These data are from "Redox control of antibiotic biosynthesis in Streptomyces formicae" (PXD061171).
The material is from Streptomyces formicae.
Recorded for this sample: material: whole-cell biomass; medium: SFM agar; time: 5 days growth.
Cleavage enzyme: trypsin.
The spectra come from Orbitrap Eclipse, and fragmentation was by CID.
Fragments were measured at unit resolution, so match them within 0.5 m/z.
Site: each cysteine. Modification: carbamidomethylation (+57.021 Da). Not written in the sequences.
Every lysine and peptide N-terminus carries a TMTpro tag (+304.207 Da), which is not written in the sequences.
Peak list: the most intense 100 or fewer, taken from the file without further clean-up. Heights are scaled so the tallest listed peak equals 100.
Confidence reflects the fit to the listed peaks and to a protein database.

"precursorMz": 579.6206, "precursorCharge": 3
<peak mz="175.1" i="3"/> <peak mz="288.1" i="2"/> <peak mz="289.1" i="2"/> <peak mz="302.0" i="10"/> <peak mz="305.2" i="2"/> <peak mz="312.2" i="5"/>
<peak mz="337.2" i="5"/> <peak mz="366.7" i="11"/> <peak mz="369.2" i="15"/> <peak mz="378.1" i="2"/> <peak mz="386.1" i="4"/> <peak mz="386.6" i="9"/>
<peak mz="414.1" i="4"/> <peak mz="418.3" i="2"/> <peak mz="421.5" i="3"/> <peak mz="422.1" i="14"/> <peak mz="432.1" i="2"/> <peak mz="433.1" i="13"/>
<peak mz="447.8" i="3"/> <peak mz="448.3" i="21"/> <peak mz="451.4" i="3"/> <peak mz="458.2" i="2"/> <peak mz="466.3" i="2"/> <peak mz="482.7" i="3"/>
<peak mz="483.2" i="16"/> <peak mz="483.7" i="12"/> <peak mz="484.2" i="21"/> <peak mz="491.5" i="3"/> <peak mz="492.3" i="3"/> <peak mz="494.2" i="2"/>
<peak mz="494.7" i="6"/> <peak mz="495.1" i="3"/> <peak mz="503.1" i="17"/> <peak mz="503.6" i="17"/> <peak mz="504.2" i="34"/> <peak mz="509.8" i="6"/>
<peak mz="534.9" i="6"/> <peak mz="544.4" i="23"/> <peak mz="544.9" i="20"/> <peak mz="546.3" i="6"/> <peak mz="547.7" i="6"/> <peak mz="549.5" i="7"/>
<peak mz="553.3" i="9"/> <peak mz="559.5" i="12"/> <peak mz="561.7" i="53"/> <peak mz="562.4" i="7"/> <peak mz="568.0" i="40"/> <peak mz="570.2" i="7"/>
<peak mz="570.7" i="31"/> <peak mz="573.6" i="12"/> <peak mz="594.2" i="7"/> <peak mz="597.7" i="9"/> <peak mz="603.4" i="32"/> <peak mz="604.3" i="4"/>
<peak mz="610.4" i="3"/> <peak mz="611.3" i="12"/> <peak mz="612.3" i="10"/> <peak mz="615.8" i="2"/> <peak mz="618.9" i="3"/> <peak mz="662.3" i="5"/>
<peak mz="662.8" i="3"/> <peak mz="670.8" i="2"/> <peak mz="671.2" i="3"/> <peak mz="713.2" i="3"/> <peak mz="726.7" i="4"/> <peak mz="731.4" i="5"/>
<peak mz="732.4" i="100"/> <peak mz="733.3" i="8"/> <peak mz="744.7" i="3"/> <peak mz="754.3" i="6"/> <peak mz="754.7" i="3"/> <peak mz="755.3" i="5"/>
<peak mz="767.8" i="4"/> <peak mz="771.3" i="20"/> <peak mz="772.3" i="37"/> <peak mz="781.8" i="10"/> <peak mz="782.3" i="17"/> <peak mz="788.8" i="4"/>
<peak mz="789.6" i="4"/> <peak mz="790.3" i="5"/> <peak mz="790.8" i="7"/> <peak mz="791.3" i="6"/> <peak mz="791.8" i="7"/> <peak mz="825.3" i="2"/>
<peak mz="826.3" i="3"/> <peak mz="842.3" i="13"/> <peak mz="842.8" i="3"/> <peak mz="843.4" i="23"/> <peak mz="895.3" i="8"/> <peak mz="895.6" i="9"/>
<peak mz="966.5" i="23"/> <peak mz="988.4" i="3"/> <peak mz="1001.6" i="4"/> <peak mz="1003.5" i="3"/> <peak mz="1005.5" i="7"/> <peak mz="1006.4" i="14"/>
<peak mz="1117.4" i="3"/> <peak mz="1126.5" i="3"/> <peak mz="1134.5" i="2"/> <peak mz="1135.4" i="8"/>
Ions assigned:
175.1	y1
312.2	y2
366.7	b4++
369.2	y3
386.6	y6++
422.1	y7++
433.1	b1
448.3	b5++
483.2	y4
484.2	b6++
503.6	y8++
504.2	b2
568.0	y9++
573.6	precursor-H2O+++
603.4	b3
604.3	b3 13C
611.3	y5
732.4	b4
733.3	b4 13C
771.3	y6
782.3	b11++
842.3	y7
895.6	b5
966.5	b6
1005.5	y8
1126.5	b7
1134.5	y9
Top candidate: QAVEYACQNGHR
Match confidence: 0.99
Theoretical neutral mass: 1735.8385 Da
Observed mass: 1735.840 Da
Stretches of unproven order: none